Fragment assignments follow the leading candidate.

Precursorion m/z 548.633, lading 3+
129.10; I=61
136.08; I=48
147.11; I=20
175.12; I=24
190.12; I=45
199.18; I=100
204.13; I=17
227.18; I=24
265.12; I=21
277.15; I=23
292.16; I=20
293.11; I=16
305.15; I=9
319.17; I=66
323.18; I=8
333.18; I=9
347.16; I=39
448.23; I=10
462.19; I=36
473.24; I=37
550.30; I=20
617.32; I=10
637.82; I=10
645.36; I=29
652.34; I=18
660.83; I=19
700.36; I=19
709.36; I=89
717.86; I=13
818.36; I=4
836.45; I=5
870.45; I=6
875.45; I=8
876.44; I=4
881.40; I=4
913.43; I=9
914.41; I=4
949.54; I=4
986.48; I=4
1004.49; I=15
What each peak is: 147.11 y1, 204.13 y2, 333.18 y3, 645.36 y6, 323.18 y6 2+, 875.45 y8, 1004.49 y9, 617.32 y11 2+, 660.83 y12 2+, 709.36 y13 2+, 473.24 y13 3+, 227.18 b2, 129.10 y1-H2O, 986.48 y9-H2O, 700.36 y13-H2O 2+, 199.18 a2
Match: IIPSTKEETPSKEGK (99%)
Modified residues: none | Formula: C71H122N18O26 | Theoretical neutral mass: 1642.8778 Da | Bonds covered: 9 of 14 | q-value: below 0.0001 | Protein match: MAGUK p55 subfamily member 7 (Mpp7, Q8BVD5) | Position in protein: 216-230 | Organism: Mus musculus | Precursor neutral mass: 1642.877 Da

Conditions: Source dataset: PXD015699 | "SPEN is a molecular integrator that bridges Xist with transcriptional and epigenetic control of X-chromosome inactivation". The biological source of the sample is Mus musculus. Experimental condition: material: nuclear extract; extract: GFP-trap immunoprecipitate. Cleavage enzyme: trypsin. Acquisition: HCD on Q Exactive HF-X.